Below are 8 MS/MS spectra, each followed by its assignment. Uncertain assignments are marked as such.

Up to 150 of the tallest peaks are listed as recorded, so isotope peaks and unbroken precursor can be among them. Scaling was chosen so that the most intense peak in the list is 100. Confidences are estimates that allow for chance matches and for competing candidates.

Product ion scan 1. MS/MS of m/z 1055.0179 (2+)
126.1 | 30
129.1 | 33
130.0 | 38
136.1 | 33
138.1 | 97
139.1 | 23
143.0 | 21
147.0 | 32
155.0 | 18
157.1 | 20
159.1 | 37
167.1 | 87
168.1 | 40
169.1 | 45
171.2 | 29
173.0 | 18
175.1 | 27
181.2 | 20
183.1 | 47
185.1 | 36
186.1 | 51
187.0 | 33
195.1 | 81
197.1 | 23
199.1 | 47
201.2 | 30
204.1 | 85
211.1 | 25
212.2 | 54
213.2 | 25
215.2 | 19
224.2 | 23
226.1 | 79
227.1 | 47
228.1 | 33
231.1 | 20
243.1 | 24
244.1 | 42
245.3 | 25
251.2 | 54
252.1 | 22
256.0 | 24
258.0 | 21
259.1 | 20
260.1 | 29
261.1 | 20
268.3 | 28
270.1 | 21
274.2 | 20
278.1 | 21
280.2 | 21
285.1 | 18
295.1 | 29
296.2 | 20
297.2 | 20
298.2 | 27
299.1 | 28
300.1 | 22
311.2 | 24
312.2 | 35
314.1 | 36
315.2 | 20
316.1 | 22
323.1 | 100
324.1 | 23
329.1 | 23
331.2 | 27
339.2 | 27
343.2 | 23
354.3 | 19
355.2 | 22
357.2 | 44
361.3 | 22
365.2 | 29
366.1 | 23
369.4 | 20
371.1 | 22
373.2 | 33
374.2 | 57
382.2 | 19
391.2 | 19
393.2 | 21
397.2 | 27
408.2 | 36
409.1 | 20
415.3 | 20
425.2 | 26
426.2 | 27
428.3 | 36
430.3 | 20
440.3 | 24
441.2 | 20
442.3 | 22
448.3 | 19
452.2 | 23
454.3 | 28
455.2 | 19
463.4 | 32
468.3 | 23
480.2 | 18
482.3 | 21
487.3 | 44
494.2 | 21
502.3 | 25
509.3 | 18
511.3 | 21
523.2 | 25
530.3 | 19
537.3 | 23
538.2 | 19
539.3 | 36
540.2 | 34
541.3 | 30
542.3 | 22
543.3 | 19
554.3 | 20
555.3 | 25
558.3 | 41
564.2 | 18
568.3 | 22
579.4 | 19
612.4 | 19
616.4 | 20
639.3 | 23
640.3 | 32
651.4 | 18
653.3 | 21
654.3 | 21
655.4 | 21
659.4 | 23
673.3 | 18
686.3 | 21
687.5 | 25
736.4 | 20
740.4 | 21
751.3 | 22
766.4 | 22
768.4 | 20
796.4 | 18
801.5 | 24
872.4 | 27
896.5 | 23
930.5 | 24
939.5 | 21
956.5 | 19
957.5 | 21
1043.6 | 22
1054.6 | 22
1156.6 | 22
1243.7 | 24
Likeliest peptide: LSPQMT[+79.9663]QSLLENEALNLK, probability 0.60; LS[+79.9663]PQMTQSLLENEALNLK, probability 0.30; LSPQMTQS[+79.9663]LLENEALNLK, probability 0.10
Taxon: Mus musculus
What each peak is (best match):
y1 147.0
y2 260.1
y3 374.2
y4 487.3
y5 558.3
y6 687.5
y7 801.5
y8 930.5
y9 1043.6
y10 1156.6
y11 1243.7
b2 201.2
b3 298.2
b4 426.2
y1-H2O 129.1
b2-H2O 183.1
b3-H2O 280.2
b4-H2O 408.2
b5-H2O 539.3
b6-H3PO4 640.3
b7-H3PO4 768.4
a2 173.0
a3 270.1

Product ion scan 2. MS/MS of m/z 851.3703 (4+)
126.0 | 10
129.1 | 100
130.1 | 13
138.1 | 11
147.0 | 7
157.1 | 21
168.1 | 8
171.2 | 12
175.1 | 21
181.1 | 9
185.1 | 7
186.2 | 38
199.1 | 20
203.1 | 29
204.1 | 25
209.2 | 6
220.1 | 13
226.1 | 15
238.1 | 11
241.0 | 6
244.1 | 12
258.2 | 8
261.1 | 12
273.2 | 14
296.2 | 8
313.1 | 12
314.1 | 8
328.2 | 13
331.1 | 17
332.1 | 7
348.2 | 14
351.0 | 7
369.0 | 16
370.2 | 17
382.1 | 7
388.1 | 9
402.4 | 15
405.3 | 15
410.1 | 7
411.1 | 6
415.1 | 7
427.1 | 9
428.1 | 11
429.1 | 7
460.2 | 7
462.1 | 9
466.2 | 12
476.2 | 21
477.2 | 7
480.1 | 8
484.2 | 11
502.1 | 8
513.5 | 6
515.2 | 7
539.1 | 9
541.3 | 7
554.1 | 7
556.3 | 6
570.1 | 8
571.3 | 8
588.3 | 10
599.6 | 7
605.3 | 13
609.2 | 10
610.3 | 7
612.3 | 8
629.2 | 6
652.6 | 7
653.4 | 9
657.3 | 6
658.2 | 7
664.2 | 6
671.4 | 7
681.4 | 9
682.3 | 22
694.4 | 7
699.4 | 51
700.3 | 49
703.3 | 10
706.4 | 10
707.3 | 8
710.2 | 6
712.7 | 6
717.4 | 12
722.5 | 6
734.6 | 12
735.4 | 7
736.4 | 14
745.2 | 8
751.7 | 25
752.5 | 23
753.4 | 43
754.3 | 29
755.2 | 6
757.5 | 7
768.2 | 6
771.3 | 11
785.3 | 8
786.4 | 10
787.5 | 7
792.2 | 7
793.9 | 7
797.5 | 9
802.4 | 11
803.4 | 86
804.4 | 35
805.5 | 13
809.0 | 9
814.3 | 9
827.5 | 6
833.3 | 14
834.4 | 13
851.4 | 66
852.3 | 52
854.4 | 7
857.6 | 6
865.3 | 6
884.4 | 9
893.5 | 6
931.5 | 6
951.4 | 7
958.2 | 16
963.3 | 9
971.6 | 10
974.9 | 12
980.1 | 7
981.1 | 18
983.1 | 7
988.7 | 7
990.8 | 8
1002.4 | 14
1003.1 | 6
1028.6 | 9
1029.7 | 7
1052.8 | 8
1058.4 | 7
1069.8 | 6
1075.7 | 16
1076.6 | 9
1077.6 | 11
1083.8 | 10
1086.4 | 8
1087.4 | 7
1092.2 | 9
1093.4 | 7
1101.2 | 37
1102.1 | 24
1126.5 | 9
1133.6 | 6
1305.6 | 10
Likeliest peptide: SDQSSTEDS[+79.9663]GKPTGGNSGKPTGGDSGKPTEAGSNK, probability 0.50; SDQSST[+79.9663]EDSGKPTGGNSGKPTGGDSGKPTEAGSNK, probability 0.20; SDQS[+79.9663]STEDSGKPTGGNSGKPTGGDSGKPTEAGSNK, probability 0.10; SDQSS[+79.9663]TEDSGKPTGGNSGKPTGGDSGKPTEAGSNK, probability 0.10
Taxon: Mus musculus
What each peak is (best match):
y1 147.0
y2 261.1
y3 348.2
y4 405.3
y5 476.2
y6 605.3
y7 706.4
y8 803.4
y8²⁺ 402.4
y9 931.5
y9²⁺ 466.2
y11 1075.7
y15²⁺ 703.3
y24²⁺ 1101.2
b2 203.1
b3 331.1
y1-H2O 129.1
y2-NH3 244.1
y8-NH3 786.4
b2-H2O 185.1
b3-H2O 313.1
b8-NH3 833.3
a2 175.1
b6-H2O or y6-NH3 588.3
y8 M+1 804.4
y11 M+1 1076.6

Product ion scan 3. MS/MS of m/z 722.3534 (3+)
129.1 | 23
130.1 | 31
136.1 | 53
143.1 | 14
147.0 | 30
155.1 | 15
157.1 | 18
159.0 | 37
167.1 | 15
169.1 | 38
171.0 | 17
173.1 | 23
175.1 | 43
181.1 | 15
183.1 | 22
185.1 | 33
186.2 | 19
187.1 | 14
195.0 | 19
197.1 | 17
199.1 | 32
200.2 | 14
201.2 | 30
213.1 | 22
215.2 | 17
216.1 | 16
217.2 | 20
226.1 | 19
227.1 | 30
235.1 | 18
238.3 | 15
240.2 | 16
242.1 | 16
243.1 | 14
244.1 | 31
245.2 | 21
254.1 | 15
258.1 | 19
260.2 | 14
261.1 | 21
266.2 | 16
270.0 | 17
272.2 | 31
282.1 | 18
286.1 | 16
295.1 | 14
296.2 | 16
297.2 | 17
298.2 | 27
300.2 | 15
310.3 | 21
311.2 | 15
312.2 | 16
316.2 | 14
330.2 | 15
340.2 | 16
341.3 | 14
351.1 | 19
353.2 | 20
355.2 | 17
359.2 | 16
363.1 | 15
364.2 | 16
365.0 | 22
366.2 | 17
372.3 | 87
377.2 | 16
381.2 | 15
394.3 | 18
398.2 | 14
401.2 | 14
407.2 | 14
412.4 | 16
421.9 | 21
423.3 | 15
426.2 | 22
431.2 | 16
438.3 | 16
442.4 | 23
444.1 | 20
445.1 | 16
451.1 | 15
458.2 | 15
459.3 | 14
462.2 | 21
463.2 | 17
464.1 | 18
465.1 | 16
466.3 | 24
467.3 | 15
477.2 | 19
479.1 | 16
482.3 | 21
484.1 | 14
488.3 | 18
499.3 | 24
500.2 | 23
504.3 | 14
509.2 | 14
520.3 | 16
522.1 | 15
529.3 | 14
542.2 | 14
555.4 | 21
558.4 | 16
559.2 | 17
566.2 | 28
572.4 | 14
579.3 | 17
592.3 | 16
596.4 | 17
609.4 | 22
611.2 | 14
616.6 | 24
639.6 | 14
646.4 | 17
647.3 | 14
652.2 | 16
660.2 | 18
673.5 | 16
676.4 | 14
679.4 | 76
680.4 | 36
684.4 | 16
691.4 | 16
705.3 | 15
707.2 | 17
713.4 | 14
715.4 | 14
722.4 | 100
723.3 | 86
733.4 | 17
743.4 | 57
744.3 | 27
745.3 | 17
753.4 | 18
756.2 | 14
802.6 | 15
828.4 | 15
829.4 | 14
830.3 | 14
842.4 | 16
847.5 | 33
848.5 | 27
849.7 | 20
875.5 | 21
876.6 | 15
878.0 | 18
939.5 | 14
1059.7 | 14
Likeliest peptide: ASGPLSPPTGPPS[+79.9663]PVPM[+15.9949]GPAVR, probability 0.85; ASGPLS[+79.9663]PPTGPPSPVPM[+15.9949]GPAVR, probability 0.10
Calculated monoisotopic mass: 2164.0388 Da | Taxon: Mus musculus | Residues whose order the peaks leave open: A1-S2, G3-L5, S6-P8, G10-P12, P19-V21
What each peak is (best match):
y1 175.1
y4 442.4
y5 499.3
y6 646.4
y7 743.4
y7²⁺ 372.3
y8 842.4
y9 939.5
y13²⁺ 679.4
b2 159.0
b5 426.2
b8 707.2
b12 1059.7
y7 M+1 744.3

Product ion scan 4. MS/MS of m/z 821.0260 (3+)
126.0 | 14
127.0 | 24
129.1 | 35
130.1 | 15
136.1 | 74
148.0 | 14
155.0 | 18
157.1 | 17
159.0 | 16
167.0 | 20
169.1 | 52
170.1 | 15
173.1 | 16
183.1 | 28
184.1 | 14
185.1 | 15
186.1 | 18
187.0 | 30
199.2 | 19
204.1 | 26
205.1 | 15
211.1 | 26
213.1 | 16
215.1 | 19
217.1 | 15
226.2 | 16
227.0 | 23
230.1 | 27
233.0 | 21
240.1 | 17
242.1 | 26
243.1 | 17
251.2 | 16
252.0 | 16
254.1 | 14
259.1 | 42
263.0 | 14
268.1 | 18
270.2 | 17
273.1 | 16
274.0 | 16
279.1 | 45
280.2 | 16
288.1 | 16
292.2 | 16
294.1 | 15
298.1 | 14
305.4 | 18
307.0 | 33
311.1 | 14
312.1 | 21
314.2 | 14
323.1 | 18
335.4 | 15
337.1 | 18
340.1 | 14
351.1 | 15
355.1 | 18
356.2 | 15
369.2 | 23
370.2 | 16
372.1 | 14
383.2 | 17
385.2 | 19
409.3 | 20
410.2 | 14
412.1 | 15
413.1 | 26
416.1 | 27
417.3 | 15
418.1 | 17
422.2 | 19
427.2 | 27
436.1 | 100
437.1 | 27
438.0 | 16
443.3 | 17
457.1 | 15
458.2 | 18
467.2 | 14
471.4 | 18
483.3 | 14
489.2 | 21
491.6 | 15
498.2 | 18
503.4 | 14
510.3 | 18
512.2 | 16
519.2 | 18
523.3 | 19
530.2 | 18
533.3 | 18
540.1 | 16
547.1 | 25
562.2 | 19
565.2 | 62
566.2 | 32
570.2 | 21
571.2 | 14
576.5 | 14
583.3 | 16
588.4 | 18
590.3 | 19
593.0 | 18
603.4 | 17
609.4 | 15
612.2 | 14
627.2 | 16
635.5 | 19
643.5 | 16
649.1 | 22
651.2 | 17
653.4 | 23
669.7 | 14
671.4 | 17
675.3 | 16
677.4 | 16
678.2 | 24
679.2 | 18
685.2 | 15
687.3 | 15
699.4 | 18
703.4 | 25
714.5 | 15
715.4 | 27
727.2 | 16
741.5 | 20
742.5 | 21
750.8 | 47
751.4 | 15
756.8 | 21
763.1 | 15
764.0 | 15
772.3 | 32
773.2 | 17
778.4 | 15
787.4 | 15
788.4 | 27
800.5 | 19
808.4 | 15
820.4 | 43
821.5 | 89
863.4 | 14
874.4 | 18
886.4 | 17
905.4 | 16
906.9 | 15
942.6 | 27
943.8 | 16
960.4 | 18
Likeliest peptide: unassigned

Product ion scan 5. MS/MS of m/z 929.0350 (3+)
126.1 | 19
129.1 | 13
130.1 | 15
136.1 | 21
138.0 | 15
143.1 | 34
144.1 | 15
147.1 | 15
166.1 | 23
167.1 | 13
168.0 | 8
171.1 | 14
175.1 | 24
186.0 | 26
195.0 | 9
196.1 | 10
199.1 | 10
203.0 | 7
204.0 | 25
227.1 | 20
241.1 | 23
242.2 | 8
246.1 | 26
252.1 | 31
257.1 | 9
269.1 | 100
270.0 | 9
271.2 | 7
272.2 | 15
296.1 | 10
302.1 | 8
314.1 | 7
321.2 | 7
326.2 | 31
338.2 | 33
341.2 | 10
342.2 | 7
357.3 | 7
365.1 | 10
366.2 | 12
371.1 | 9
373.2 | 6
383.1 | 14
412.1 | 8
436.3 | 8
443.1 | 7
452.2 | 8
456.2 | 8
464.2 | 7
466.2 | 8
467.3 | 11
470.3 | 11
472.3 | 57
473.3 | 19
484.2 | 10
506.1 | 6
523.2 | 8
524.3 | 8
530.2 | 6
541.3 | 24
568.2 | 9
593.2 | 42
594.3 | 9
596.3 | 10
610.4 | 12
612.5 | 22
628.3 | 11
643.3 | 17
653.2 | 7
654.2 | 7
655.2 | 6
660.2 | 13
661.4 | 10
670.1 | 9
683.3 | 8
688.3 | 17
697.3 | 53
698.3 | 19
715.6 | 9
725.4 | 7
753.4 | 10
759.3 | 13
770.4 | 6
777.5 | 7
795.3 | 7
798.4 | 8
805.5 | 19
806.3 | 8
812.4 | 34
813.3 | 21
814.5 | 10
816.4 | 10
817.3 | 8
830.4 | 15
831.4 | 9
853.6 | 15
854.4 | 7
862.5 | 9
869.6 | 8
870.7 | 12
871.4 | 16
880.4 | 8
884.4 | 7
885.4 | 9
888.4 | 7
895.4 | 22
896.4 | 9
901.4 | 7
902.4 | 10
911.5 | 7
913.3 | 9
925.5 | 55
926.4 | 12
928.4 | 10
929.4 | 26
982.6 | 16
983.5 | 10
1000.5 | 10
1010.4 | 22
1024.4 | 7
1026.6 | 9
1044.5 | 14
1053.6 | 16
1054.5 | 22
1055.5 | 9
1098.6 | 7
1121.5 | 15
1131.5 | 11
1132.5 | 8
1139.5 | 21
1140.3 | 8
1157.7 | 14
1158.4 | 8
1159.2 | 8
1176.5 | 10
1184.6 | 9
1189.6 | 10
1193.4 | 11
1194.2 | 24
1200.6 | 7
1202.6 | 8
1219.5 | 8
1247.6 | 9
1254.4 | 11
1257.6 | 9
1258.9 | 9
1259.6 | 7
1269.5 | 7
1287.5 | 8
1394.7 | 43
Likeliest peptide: GLMAGGRPEGQYS[+79.9663]EDEDTDTEEYR, probability 0.55; GLMAGGRPEGQYSEDEDT[+79.9663]DTEEYR, probability 0.40
Taxon: Mus musculus
What each peak is (best match):
y1 175.1
y2 338.2
y3 467.3
y4 596.3
y5 697.3
y6 812.4
y7 913.3
b2 171.1
b3 302.1
b4 373.2
b7 643.3
b9 869.6
b11 1054.5
y2-NH3 321.2
y6-NH3 795.3
y8-H2O 1010.4
y9-H2O 1139.5
b12-NH3 1200.6
b16-H3PO4²⁺ 830.4
a2 143.1
Y immonium 136.1
y5 M+1 698.3
y6 M+1 813.3
b11 M+1 1055.5
y9-H2O M+1 1140.3

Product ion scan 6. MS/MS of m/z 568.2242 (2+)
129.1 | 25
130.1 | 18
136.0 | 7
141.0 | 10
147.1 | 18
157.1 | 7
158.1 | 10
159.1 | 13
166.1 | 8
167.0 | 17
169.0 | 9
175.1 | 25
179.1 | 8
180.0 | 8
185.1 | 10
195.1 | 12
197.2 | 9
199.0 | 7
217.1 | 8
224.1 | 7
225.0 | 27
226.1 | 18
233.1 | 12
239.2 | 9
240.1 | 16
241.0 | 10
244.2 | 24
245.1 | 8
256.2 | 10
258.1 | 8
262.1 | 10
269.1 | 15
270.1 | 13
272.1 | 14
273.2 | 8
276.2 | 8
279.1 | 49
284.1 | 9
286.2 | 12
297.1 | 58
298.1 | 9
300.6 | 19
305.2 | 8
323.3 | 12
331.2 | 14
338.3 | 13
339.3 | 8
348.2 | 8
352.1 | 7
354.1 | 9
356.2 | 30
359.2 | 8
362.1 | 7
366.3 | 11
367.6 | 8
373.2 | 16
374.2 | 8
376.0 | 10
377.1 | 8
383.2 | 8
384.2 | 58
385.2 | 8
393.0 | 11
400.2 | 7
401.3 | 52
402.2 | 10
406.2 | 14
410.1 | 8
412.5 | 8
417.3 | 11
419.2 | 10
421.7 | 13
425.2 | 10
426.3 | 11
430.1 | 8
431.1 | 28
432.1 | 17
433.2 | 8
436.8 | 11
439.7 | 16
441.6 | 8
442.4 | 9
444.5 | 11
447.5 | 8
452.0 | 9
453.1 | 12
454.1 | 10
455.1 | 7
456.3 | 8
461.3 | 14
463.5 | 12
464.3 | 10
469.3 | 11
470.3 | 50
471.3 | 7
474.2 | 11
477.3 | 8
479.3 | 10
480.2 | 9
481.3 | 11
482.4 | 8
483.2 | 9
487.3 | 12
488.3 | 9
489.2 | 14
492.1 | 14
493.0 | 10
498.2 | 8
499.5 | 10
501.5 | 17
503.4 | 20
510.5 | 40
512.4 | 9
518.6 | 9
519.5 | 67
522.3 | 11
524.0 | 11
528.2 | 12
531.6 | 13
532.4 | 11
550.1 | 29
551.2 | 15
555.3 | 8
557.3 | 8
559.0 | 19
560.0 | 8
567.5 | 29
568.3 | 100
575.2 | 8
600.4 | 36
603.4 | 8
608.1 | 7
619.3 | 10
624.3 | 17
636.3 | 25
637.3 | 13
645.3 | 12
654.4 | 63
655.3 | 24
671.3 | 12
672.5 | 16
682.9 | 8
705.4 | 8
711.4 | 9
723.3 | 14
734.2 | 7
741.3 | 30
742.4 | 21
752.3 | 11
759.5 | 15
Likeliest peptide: ES[+79.9663]SQGHGEPK, probability 0.85; ESS[+79.9663]QGHGEPK, probability 0.15
Calculated monoisotopic mass: 1134.4343 Da | Residues whose order the peaks leave open: E1-S2, G5-G7
What each peak is (best match):
y1 147.1
y2 244.2
y3 373.2
y6 624.3
b2 297.1
b3 384.2
y1-H2O 129.1
b2-H2O 279.1
b3-H3PO4 286.2
a2 269.1
a3 356.2
prec-H3PO4²⁺ 519.5
b3 M+1 385.2

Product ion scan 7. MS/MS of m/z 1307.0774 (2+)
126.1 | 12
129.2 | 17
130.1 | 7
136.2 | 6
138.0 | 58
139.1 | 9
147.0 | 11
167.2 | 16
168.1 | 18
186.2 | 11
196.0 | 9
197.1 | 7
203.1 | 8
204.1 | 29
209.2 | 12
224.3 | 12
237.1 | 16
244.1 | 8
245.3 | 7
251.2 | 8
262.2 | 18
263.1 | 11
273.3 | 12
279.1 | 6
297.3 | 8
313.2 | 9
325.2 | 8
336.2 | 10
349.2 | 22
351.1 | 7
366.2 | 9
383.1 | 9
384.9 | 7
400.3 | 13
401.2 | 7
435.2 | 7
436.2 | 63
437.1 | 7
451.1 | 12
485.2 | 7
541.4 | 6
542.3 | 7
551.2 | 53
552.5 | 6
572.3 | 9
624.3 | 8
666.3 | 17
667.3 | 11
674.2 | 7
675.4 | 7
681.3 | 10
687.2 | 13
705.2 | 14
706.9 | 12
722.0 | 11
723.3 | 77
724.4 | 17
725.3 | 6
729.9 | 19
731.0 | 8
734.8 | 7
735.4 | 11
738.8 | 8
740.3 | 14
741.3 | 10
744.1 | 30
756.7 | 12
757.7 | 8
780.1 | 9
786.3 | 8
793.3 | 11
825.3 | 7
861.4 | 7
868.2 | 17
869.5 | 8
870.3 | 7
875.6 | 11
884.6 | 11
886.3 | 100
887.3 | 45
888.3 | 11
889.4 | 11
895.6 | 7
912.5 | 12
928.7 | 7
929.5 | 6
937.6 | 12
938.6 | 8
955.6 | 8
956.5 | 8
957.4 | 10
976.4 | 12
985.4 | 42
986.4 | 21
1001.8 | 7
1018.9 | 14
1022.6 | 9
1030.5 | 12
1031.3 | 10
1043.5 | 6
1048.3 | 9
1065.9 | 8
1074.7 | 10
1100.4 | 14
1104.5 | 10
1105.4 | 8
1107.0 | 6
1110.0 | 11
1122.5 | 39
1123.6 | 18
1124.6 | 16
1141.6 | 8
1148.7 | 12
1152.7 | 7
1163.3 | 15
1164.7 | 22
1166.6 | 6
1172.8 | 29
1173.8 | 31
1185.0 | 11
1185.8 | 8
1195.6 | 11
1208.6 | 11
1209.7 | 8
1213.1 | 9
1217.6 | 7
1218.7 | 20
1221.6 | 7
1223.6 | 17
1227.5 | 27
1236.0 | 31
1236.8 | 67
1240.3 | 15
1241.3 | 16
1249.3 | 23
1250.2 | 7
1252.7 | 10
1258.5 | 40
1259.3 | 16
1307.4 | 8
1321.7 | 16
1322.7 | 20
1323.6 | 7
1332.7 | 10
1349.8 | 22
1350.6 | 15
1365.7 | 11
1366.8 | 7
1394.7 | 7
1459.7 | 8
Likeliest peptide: TS[+79.9663]PTSGEGTRPGGIIHVYGDDSSDK, probability 0.50; T[+79.9663]SPTSGEGTRPGGIIHVYGDDSSDK, probability 0.40
Taxon: Mus musculus
What each peak is (best match):
y1 147.0
y2 262.2
y3 349.2
y4 436.2
y5 551.2
y6 666.3
y7 723.3
y8 886.3
y9 985.4
y10 1122.5
y20²⁺ 1030.5
b3 366.2
b7 740.3
y2-H2O 244.1
y10-H2O 1104.5
y11-H2O 1217.6
b10-H3PO4 956.5
prec-H3PO4²⁺ 1258.5
Y immonium 136.2
y4 M+1 437.1
y7 M+1 724.4
y8 M+1 887.3
y9 M+1 986.4
y10 M+1 1123.6

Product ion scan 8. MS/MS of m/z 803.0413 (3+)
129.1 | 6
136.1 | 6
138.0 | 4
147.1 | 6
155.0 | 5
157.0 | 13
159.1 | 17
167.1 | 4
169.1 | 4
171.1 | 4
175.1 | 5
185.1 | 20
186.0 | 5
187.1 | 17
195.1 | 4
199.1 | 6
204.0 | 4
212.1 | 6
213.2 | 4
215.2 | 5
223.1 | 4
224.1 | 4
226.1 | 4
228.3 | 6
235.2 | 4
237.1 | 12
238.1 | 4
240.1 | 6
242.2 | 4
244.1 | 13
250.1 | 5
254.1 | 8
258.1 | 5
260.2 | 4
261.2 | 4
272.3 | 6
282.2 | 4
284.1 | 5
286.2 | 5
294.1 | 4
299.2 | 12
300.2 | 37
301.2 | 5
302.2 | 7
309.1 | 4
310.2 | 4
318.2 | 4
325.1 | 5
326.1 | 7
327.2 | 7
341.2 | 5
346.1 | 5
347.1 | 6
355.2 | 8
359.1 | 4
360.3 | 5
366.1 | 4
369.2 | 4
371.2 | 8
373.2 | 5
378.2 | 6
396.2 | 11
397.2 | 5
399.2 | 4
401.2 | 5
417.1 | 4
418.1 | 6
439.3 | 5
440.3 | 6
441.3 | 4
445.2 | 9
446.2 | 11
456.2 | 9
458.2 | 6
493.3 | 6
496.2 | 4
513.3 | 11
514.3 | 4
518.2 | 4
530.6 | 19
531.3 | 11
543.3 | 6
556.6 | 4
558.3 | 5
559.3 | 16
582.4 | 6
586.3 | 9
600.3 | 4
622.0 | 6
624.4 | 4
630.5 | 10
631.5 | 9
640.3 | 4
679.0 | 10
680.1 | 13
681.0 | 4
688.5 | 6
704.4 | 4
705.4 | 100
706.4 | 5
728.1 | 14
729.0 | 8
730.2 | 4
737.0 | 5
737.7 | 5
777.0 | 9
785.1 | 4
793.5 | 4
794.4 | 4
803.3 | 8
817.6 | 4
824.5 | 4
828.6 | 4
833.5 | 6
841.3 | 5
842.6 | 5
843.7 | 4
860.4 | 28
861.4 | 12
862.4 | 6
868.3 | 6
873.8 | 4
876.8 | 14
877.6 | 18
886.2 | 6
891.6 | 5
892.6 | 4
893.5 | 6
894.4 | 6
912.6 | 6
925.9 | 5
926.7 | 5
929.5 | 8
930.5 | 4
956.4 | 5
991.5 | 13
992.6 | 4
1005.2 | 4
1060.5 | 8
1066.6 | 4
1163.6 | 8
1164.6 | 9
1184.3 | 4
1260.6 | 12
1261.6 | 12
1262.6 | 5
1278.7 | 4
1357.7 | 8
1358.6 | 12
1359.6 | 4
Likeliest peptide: LADVSAPSGGPPPPHS[+79.9663]PYSGPPSR, probability 0.95
Calculated monoisotopic mass: 2406.1005 Da | Taxon: Mus musculus | Residues whose order the peaks leave open: L1-A2, S5-A6, S8-G10, H15-S16, P17-Y18, P22-S23
What each peak is:
y1 175.1
y3 359.1
y4 456.2
y5 513.3
y6 600.3
y8 860.4
y10 1164.6
y12 1358.6
y12²⁺ 680.1
y14²⁺ 777.0
y17²⁺ 877.6
y18²⁺ 925.9
b2 185.1
b3 300.2
b4 399.2
y2-H2O 244.1
y3-H2O 341.2
y9-H3PO4 929.5
y11-H3PO4 1163.6
y12-H3PO4 1260.6
y13-H3PO4 1357.7
b2-H2O 167.1
b3-H2O 282.2
y1-H2O or a2 157.0
a4 or b8²⁺ 371.2
y14-H3PO4²⁺ or y13²⁺ 728.1
Y immonium 136.1
y8 M+1 861.4
y9-H3PO4 M+1 930.5
y12 M+1 1359.6

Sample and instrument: Biological source: Mus musculus. Instrument | Orbitrap Fusion Lumos. Expect fragment mass errors of up to 0.5 m/z.